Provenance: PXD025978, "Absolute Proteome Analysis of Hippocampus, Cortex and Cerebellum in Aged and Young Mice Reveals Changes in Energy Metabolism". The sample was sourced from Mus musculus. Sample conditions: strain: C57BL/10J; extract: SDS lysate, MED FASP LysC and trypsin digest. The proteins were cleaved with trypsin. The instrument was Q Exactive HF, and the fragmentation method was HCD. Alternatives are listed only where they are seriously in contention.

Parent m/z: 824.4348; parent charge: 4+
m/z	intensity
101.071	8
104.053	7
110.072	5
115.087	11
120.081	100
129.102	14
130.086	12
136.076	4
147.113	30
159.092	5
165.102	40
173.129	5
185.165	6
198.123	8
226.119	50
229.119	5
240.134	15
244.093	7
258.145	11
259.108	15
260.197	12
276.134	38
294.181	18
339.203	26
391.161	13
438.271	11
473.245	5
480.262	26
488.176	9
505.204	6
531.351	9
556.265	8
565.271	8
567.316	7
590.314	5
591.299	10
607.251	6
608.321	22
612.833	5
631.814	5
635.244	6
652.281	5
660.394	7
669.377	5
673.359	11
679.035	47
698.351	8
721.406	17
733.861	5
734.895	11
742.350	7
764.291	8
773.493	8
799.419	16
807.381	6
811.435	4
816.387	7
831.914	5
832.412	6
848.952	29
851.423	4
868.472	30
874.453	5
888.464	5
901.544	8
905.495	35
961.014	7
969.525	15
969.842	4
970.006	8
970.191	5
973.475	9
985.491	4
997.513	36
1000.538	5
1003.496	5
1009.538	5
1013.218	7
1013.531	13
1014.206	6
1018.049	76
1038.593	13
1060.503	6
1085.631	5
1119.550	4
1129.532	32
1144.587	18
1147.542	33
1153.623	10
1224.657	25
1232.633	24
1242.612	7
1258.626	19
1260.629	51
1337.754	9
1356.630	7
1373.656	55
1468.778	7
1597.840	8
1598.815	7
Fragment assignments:
  147.11 y1
  260.20 y2
  531.35 y5
  660.39 y6
  901.54 y8
  1038.59 y9
  1153.62 y10
  1224.66 y11
  612.83 y11²⁺
  1337.75 y12
  669.38 y12²⁺
  1468.78 y13
  734.90 y13²⁺
  1597.84 y14
  799.42 y14²⁺
  848.95 y15²⁺
  905.50 y16²⁺
  969.53 y17²⁺
  1018.05 y18²⁺
  679.04 y18³⁺
  258.15 b3
  973.48 b9
  1060.50 b10
  1147.54 b11
  1260.63 b12
  1598.82 b15
  129.10 y1-H2O
  130.09 y1-NH3
  961.01 y17-NH3²⁺
  1009.54 y18-NH3²⁺
  240.13 b3-H2O
  1129.53 b11-H2O
  565.27 b11-H2O²⁺
  1242.61 b12-H2O
  1119.55 a11
  1232.63 a12
  198.12 int PQ-CO
  226.12 int PQ
  229.12 int LD
  339.20 int LPQ
  438.27 int PQLV
  473.25 int IMLD
  567.32 int PQLVE
  698.35 int PQLVEM
  101.07 Q immonium
  104.05 M immonium
  110.07 H immonium
What it could be: {"GSIMLDREASSLPQLVEMIADHQIETGLLK": "high, 99%"}
Modified residues: none | Theoretical neutral mass: 3293.6999 Da | Error: +3.1 ppm | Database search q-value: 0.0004 | Observed mass: 3293.710 Da | Order not shown by the fragments: G1-I3, M4-A9, Q23-I24, T26-L28